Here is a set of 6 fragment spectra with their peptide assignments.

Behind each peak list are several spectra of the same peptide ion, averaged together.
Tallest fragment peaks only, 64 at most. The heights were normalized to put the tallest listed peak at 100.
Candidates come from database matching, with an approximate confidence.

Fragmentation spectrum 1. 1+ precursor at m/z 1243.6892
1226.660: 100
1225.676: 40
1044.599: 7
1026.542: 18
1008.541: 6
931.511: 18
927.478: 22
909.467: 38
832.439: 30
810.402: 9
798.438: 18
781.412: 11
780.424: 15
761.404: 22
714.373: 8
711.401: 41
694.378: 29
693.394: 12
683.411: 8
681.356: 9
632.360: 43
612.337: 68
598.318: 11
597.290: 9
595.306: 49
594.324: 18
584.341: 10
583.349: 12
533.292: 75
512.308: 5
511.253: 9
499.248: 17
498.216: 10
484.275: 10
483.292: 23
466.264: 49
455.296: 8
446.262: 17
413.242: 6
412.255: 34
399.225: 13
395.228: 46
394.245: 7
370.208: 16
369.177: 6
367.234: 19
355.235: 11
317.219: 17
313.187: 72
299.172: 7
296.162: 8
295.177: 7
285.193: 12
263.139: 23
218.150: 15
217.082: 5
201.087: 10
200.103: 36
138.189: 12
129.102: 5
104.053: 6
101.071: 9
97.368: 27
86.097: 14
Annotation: y2 218.150; y3 317.219; y4 446.262; y5 533.292; y6 632.360; y7 761.404; y8 832.439; y9 931.511; y10 1044.599; b2 200.103; b3 313.187; b4 412.255; b5 483.292; b6 612.337; b7 711.401; b8 798.438; b9 927.478; b10 1026.542; y1-18 129.102; b6-18 594.324; b6-17 595.306; b7-18 693.394; b7-17 694.378; b8-18 780.424; b8-17 781.412; b9-18 909.467; b10-18 1008.541; a1 101.071; a3 285.193; a5 455.296; a6 584.341; a7 683.411; precursor-18 1225.676; precursor-17 1226.660; internal AE 201.087; internal SE 217.082; internal AIVA 355.235; internal VAEV 399.225; internal IVAE 413.242; imm. L/I 86.097
Top hit: QAIVAEVSEVAK (confidence 0.99)
Bonds covered: 9 of 11; From protein: Large ribosomal subunit protein uL10 (rplJ, P0A7J3); Protein positions: 9-20

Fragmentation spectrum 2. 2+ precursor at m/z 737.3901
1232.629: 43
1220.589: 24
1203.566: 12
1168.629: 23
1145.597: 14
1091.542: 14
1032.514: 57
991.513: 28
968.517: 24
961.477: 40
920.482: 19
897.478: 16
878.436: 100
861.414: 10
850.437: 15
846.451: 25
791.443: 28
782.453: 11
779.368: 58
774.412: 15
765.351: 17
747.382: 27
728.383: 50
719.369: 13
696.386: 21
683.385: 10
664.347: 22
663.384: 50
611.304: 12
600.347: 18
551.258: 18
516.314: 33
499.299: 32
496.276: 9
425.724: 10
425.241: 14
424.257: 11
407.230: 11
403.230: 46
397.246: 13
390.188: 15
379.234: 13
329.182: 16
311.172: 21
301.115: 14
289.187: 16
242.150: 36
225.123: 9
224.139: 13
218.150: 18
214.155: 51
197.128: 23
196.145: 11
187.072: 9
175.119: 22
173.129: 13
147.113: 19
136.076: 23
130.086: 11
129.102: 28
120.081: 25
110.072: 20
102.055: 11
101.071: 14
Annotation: y1 175.119; y5 499.299; y6 600.347; y7 747.382; y8 846.451; y9 961.477; y10 1032.514; y11 1145.597; y12 1232.629; b2 242.150; b3 329.182; y7-64 683.385; y8-64 782.453; y9-64 897.478; y10-64 968.517; y12-64 1168.629; b2-18 224.139; b2-17 225.123; b3-18 311.172; b4-18 424.257; b4-17 425.241; b5-17 496.276; b6-17 611.304; a1 101.071; a2 214.155; precursor-18(2+) 728.383
Top hit: QLSIADVM[Oxidation]TPGGIR (confidence 0.99)
Bonds covered: 9 of 13; From protein: Arabinose 5-phosphate isomerase KdsD (kdsD, P45395); Protein positions: 270-283

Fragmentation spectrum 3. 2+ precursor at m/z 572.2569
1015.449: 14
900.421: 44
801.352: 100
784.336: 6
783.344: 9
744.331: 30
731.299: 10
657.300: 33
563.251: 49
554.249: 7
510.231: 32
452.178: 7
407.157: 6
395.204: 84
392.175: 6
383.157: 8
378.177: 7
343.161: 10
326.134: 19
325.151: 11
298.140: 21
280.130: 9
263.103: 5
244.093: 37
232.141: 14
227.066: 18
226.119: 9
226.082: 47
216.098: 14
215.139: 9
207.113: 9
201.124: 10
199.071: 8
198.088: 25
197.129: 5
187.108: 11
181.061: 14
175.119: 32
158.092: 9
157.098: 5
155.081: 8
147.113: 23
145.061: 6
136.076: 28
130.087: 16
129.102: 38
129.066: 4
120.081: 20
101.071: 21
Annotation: y1 175.119; y2 232.141; y3 395.204; y4 510.231; y5 657.300; y6 744.331; y7 801.352; y8 900.421; y9 1015.449; b2 244.093; b3 343.161; y1-17 158.092; y3-17 378.177; y7-18 783.344; y7-18(2+) 392.175; b2-18 226.082; b2-17 227.066; b3-18 325.151; b3-17 326.134; b4-17 383.157; b7-18 731.299; a1 101.071; a2 216.098; precursor-18(2+) 563.251; internal VG-28 129.102; internal GS 145.061; internal VG 157.098; internal FD 263.103; internal GSFD 407.157; imm. F 120.081; imm. Y 136.076; y7-18+i 784.336
Top hit: QDVGSFDYGR (confidence 0.99)
Bonds covered: 9 of 9; From protein: Outer membrane porin C (ompC, P06996); Protein positions: 104-113

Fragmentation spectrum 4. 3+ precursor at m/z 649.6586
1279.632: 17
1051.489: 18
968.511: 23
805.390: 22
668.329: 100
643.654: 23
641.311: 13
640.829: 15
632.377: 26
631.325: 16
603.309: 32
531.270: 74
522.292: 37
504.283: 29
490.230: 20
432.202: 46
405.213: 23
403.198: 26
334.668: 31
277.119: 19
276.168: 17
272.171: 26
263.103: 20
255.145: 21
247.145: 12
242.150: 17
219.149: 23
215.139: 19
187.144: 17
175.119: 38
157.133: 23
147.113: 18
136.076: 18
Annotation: y1 175.119; y2 272.171; y3 432.202; y4 531.270; y5 668.329; y5(2+) 334.668; y6 805.390; y6(2+) 403.198; y8(2+) 490.230; b9 968.511; b12 1279.632; y2-17 255.145; precursor-18(3+) 643.654
Top hit: QRLSPSLGESSHHVC[Carbamidomethyl]PR (confidence 0.90)
Bonds covered: 7 of 16; From protein: Ribonuclease E (rne, P21513); Protein positions: 390-406

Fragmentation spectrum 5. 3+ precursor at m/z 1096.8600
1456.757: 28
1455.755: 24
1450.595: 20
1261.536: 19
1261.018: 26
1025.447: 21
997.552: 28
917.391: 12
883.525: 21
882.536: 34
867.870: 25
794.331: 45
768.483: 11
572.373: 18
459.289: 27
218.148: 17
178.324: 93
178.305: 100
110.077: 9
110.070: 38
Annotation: y2 218.148; y4 459.289; y5 572.373; y7 768.483; y9 882.536; y10 997.552; y14 1455.755; b14 1450.595; b15(2+) 794.331; b16(2+) 867.870; b17(2+) 917.391; b19(2+) 1025.447; b24(2+) 1261.018; imm. H 110.070; y9+i 883.525; b24(2+)+i 1261.536; y14+i 1456.757
Top hit: Q[Gln->pyro-Glu]ALENGDEEHGTSVHFVTDELDGGPVILQAK (confidence 0.90)
Bonds covered: 11 of 30; From protein: Phosphoribosylglycinamide formyltransferase (purN, P08179); Protein positions: 123-153

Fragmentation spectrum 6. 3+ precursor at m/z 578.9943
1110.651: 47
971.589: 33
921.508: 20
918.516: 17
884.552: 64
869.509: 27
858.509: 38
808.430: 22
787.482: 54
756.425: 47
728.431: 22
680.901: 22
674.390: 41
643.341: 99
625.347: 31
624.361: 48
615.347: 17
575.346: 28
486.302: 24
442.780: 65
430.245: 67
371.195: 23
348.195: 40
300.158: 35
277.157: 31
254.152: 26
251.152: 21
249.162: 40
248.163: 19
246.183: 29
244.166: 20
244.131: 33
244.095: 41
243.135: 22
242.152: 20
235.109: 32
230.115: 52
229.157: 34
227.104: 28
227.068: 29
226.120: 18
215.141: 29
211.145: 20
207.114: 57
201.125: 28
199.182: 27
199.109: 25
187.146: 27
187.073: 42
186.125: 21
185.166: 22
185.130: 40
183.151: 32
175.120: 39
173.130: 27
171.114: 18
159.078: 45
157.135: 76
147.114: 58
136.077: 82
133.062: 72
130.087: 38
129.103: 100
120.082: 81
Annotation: y1 133.062; y10(2+) 575.346; b6 643.341; b7 756.425; b8 869.509; b10 1110.651; b11(2+) 624.361; b12(2+) 680.901; y2-18 244.095; a6 615.347; a7 728.431
Top hit: RAMLNGILLQHLLEN (confidence 0.99)
Bonds covered: 8 of 14; From protein: DNA-binding transcriptional dual regulator NagC (nagC, P0AF20); Protein positions: 392-406

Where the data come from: This sample is of Escherichia coli origin. The experiment used HCD for fragmentation.